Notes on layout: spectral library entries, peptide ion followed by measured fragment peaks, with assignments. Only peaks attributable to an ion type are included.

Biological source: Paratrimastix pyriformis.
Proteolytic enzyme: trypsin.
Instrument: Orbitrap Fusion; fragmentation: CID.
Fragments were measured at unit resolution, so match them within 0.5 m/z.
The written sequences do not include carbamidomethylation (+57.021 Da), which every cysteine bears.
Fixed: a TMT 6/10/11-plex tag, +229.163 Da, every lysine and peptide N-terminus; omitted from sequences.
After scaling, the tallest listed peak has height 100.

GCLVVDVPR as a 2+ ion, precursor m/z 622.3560
873.49[100] "b6", 371.25[66] "y3", 972.58[11] "b7", 659.32[8] "b4", 613.52[6] "precursor-H2O++", 560.34[5] "b3", 272.29[5] "y2", 758.50[4] "b5",
255.22[4] "y2-NH3", 447.29[4] "b2", 372.16[3] "y3 iso1", 353.29[3] "y3-H2O", 684.35[3] "y6", 797.65[2] "y7", 585.35[2] "y5"
Estimated confidence: very high

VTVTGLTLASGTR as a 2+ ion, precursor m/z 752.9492
1176.77[100] "y12", 743.90[66] "precursor-H2O++", 976.61[57] "y10", 329.36[41] "b1", 875.50[36] "y9", 630.49[25] "b4", 901.68[24] "b7", 529.32[22] "b3",
1085.82[22] "b9", 430.37[22] "b2", 1075.60[20] "y11", 301.28[19] "a1", 800.52[17] "b6", 1014.70[12] "b8", 705.31[12] "y7", 511.33[11] "b3-H2O",
403.19[10] "y4-NH3", 1172.89[9] "b10", 996.63[9] "b8-H2O", 501.29[9] "a3", 586.33[7] "y6-H2O", 491.28[6] "y5", 604.39[6] "y6", 1330.98[6] "b12"
Estimated confidence: very high

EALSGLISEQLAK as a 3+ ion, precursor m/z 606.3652
686.24[100] "b11++", 721.77[52] "b12++", 447.33[50] "y2", 376.37[30] "y1", 585.25[22] "y9-H2O++", 629.58[18] "b10++", 448.30[13] "y2 iso1", 560.42[12] "y3",
913.56[9] "b7", 914.49[6] "b7 iso1", 377.39[6] "y1 iso1", 688.46[5] "y4", 429.28[3] "y2-H2O", 689.46[3] "y4 iso1"
Estimated confidence: very high